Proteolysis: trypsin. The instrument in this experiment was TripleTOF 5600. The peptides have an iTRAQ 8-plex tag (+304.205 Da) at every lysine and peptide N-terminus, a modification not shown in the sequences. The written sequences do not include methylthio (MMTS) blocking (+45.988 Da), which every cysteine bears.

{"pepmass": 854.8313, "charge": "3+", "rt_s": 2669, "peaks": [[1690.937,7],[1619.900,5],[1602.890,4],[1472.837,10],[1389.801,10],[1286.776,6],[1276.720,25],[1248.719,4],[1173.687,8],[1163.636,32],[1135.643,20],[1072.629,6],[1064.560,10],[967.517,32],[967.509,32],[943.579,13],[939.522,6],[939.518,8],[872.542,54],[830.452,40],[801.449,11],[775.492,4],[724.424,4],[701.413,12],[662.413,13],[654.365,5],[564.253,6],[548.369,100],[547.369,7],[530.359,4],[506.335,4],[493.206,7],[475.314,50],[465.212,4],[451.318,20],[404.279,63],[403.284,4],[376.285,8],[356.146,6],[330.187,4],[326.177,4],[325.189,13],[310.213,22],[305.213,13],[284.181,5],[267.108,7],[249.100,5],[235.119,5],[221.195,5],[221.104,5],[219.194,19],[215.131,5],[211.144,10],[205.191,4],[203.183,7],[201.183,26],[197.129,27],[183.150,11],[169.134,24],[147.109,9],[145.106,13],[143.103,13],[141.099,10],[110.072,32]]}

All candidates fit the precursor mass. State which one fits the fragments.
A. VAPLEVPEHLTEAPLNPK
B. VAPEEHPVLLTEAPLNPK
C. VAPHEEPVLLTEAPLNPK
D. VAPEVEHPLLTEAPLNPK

Option B.

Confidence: very strong, 99%
Marked peaks:
548.369 → y2
404.279 → b1
872.542 → y5
475.314 → b2
830.452 → b5
110.072 → immonium H
967.517 → b6
1163.636 → b8
197.129 → internal PV
1276.720 → b9
169.134 → internal PV-CO
310.213 → internal PVL
451.318 → y1
1135.643 → a8
325.189 → internal PLN
943.579 → y6
662.413 → y3
305.213 → intact tag
701.413 → b4
801.449 → b12-H2O(2+)
183.150 → internal PL-CO
211.144 → internal PL
1472.837 → b11-H2O
1389.801 → b10
1064.560 → b7
1173.687 → y8
376.285 → a1
939.518 → a6
1690.937 → b13
493.206 → internal PEEH
267.108 → internal EH
356.146 → internal PEE
1072.629 → y7
1286.776 → y9
1619.900 → b12
249.100 → internal EH-H2O
235.119 → internal HP
530.359 → y2-H2O
1248.719 → a9
775.492 → y4